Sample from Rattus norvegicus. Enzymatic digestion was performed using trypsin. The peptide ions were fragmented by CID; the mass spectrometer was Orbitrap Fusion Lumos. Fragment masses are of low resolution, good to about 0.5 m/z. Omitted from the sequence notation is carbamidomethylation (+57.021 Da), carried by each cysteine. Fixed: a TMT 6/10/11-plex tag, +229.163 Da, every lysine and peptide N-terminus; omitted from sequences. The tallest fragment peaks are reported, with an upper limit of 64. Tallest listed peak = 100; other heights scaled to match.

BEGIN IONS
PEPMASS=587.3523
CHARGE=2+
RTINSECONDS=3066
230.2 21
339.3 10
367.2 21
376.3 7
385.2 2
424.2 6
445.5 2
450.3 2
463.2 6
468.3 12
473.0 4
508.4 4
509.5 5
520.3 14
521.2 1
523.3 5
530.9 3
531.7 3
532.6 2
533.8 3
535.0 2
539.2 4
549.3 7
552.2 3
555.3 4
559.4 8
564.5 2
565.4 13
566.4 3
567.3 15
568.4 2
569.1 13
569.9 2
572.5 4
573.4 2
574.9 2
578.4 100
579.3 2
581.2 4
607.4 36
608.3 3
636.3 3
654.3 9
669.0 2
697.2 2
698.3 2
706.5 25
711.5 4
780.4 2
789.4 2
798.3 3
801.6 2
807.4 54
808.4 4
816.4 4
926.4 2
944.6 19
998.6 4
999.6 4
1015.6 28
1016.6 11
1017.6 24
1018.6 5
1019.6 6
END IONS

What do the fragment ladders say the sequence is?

A neutral mass of 1172.690 Da follows from the precursor at m/z 587.3523 with charge 2+.

y ions in order from the C-terminus, measured from water plus a proton (19.018):
y1 376.3: +357.3 = K(+229.16)
y2 463.2: +86.9 = S
y3 520.3: +57.1 = G
y4 607.4: +87.1 = S
y5 706.5: +99.1 = V
y6 807.4: +100.9 = T
From the last y ion to the intact peptide (MH+): 366.3 = H with the terminal +229.16

With a proton (1.007) as the starting point, the b ladder from the N-terminus reads:
b1 367.2: +366.2 = H with the terminal +229.16
b2 468.3: +101.1 = T
b3 567.3: +99.0 = V
b4 654.3: +87.0 = S
b5 711.5: +57.2 = G
b6 798.3: +86.8 = S
From the final b ion to the whole peptide (MH+ minus water): 357.4 = K(+229.16)

The spectrum is assigned to HTVSGSK, calculated mass 1172.692 Da.

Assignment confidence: near certain, 99%
Interpreted peaks: y1 376.3, y2 463.2, y3 520.3, y4 607.4, y5 706.5, y6 807.4, b1 367.2, b2 468.3, b3 567.3, b4 654.3, b5 711.5, b6 798.3, y6-H2O 789.4, b2-H2O 450.3, b3-H2O 549.3, b4-H2O 636.3, b6-H2O 780.4, a1 339.3, a3 539.2, prec-H2O++ 578.4, y3 M+1 521.2, b3 M+1 568.4, y4 M+1 608.3, y6 M+1 808.4